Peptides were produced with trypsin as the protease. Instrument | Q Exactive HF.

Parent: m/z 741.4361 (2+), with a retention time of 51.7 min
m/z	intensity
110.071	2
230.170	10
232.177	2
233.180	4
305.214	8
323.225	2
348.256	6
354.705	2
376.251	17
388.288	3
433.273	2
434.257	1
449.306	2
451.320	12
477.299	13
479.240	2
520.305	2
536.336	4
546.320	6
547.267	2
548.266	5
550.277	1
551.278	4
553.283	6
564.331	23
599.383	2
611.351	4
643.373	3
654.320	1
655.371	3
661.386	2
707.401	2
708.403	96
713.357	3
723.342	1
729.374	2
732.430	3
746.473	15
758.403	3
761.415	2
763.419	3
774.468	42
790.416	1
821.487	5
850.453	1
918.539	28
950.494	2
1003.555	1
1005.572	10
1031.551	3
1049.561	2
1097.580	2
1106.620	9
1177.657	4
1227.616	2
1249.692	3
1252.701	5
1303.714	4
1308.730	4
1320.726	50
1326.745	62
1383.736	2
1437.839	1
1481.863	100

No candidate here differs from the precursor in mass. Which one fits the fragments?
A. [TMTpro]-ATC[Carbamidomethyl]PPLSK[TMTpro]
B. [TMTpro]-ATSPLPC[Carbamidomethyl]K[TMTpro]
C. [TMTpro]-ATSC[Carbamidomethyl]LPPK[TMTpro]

Answer B: [TMTpro]-ATSPLPC[Carbamidomethyl]K[TMTpro]. Matches (b and y ions) = 6 for A, 13 for B and 8 for C.

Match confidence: firm, 99%
Annotation: y1+ (451.32), y2+ (611.35), y3+ (708.40), y4+ (821.49), y5+ (918.54), y6+ (1005.57), y7+ (1106.62), b1+ (376.25), b2+ (477.30), b3+ (564.33), b4+ (661.39), b5+ (774.47), b7+ (1031.55), b3-H2O+ (546.32), b4-H2O+ (643.37), a1+ (348.26), a2+ (449.31), a3+ (536.34), a5+ (746.47), a7+ (1003.56), p-H2O++ (732.43), p+ (1481.86), tag ion (305.21)